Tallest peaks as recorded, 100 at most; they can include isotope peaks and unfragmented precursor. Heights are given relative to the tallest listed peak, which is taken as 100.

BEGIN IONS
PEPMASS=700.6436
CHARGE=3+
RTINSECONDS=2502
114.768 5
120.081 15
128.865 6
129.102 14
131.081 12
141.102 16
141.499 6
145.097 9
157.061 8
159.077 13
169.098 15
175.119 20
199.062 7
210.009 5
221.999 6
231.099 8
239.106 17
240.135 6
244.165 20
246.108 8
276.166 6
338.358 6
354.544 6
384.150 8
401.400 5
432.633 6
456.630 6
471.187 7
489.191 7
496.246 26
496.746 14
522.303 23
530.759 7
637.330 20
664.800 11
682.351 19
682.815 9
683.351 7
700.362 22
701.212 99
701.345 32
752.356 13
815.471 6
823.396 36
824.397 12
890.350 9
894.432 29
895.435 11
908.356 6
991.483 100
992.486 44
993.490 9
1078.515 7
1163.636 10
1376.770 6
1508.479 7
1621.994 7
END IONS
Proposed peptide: TGSSSSGETNNSPAADDFVTR
Conf.: 0.99
Other candidates: n/a
Calculated monoisotopic mass: 2098.9039 Da; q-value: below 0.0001; Order taken from the database: T1-G2, S4-N10, F18-V19
Fragment ions: 991.483 = y9, 992.486 = y9 13C, 823.396 = y7, 894.432 = y8, 496.246 = y9++, 522.303 = y4, 175.119 = y1, 637.330 = y5, 141.102 = internal PA-CO, 169.098 = internal PA, 120.081 = imm. F, 496.746 = y9++ 13C, 159.077 = b2, 752.356 = y6, 131.081 = a2, 824.397 = y7 13C, 895.435 = y8 13C, 890.350 = b10-H2O, 993.490 = y9 13C2, 246.108 = b3, 231.099 = internal ET, 1078.515 = y10, 530.759 = y10-H2O++, 489.191 = b6-H2O, 908.356 = b10, 276.166 = y2, 240.135 = internal PAA

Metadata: Sample conditions: organism: Arabidopsis thaliana; strain: Col-0; material: purified chloroplasts from rosette leaves; time: about 9 weeks after sowing; medium: potting mix, short day (10 h light); extract: PreOmics iST lysis, S-trap tryptic digest. The peptides come from proteins digested with trypsin. Instrument: Q Exactive HF; fragmentation: HCD.